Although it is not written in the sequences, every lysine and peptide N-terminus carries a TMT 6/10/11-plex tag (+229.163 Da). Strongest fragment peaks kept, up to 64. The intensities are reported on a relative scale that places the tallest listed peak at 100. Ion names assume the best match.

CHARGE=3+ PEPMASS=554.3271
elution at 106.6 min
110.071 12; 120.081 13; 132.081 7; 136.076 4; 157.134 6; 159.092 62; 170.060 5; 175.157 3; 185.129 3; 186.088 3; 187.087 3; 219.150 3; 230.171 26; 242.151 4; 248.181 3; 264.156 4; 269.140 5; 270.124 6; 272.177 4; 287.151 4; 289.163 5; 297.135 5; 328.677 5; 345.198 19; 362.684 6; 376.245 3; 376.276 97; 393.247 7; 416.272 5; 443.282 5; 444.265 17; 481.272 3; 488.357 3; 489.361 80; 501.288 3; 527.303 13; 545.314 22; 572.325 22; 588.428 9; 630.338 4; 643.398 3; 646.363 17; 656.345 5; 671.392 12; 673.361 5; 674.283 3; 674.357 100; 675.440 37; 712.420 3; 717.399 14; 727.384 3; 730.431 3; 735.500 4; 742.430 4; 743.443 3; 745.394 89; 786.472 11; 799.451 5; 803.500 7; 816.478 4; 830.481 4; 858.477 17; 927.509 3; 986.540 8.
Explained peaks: 376.276: y1 +K, 489.361: y2 +I, 675.440: y3 +W, 803.500: y4 +Q, 345.198: b1 +D, 444.265: b2 +V, 545.314: b3 +T, 674.357: b4 +E, 745.394: b5 +A, 858.477: b6 +I, 986.540: b7 +Q, 786.472: y4-NH3, 527.303: b3-H2O, 656.345: b4-H2O, 727.384: b5-H2O, 416.272: a2, 646.363: a4, 717.399: a5, 830.481: a6, 157.134: AI-CO internal, 185.129: AI internal, 242.151: IQ internal, 159.092: imm(W), 230.171: tag ion
Likeliest peptide: DVTEAIQWIK
Posterior probability: 0.99
Elemental formula: C71[13C]8H127N15[15N]2O21 | Monoisotopic mass: 1659.9602 Da | Error: -0.4 ppm | Protein: Spectrin alpha chain, erythrocytic 1 (SPTA1, P02549) | Species: Homo sapiens | Precursor neutral mass: 1659.959 Da

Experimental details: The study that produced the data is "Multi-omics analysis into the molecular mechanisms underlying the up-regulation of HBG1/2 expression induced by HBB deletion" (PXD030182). The sample originates from Homo sapiens. Recorded for this sample: strain: HUDEP2; material: cells; mixed conditions: wild type and HBB knockout. Digestion enzyme: trypsin. Mass spectrometer LTQ Orbitrap, fragmentation HCD.